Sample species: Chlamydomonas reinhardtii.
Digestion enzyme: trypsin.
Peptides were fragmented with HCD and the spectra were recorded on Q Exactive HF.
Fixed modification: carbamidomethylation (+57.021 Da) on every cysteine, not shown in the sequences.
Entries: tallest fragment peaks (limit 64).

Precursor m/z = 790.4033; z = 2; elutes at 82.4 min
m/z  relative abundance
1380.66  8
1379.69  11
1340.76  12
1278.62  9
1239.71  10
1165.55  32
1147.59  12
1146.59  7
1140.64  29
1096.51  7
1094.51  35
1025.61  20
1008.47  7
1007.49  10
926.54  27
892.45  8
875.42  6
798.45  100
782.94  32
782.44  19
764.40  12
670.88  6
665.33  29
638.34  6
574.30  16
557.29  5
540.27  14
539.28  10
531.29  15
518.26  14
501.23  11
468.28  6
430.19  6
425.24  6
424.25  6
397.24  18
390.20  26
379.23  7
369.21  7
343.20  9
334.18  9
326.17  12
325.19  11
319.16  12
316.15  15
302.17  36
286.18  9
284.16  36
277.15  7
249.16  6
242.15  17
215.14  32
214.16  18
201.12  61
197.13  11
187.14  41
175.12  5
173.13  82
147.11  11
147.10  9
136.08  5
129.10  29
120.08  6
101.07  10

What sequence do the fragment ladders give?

Precursor at m/z 790.4033 and 2+, hence neutral mass 1578.792 Da.

We read the y series from the C-terminus, starting from water plus a proton (19.018):
y1 147.11: +128.09 = K
y3 319.16: +172.05 = maybe D + G; order not shown
y4 390.20: +71.04 = A
y5 518.26: +128.06 = Q
y6 665.33: +147.07 = F
y7 764.40: +99.07 = V
y8 892.45: +128.05 = Q
y9 1007.49: +115.04 = D
y10 1094.51: +87.02 = S
y11 1165.55: +71.04 = A
y13 1379.69: +214.14 = maybe L/I + T; order not shown
Delta (MH+ - last y): 200.11 = maybe L/I + S, or T + V; order not shown

b fragments, read from the N-terminus, starting with one proton (1.007):
b2 201.12: +200.11 = maybe L/I + S, or T + V; order not shown
b3 302.17: +101.05 = T

b 302.17 plus y 1165.55 differs from the neutral mass plus two protons by 113.09 = L/I

Together the steps give {200.11}TLASDQVFQA{172.05}K, with each open stretch written as its mass. L = Leu or Ile.

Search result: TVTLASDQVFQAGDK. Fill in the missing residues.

TV weighs 200.116, for the gap of 200.11.
GD weighs 172.048, for the gap of 172.05.
The whole peptide comes to 1578.789 Da, against 1578.792 measured.

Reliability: confident
Fragment assignments: {"173.13": "a2", "201.12": "b2", "187.14": "internal TL-CO", "302.17": "b3", "284.16": "b3-H2O", "1094.51": "y10", "1165.55": "y11", "215.14": "internal TL", "665.33": "y6", "129.10": "y1-H2O", "390.20": "y4", "397.24": "b4-H2O", "518.26": "y5", "319.16": "y3", "764.40": "y7", "197.13": "internal TL-H2O", "1379.69": "y13", "501.23": "y5-NH3", "147.11": "y1", "101.07": "imm Q", "1007.49": "y9", "286.18": "internal TLA", "892.45": "y8", "468.28": "b5-H2O", "430.19": "internal SDQV", "875.42": "y8-NH3", "120.08": "imm F"}